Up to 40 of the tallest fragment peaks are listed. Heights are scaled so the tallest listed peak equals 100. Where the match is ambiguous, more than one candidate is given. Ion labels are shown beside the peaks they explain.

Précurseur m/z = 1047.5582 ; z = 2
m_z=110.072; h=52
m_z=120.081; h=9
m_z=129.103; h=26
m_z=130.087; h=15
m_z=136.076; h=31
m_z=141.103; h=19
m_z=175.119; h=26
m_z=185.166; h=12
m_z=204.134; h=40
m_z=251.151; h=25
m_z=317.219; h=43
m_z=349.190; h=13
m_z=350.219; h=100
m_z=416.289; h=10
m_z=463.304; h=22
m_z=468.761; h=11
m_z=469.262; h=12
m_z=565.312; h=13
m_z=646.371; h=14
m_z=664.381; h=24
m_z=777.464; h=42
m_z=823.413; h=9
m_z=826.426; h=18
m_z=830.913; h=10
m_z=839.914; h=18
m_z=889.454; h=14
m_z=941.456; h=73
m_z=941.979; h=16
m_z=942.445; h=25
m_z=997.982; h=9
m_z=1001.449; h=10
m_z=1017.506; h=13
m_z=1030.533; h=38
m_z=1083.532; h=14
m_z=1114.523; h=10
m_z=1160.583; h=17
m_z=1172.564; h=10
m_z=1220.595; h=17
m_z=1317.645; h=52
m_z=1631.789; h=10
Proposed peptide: not identified
Precursor neutral mass: 2093.102 Da

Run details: Organisms in this study: Escherichia coli and Homo sapiens. The sample: strain: HEK-293; material: cells; method: Q Exactive, data-dependent HCD, unlabeled. The peptides come from proteins digested with trypsin. Fragmentation technique: HCD.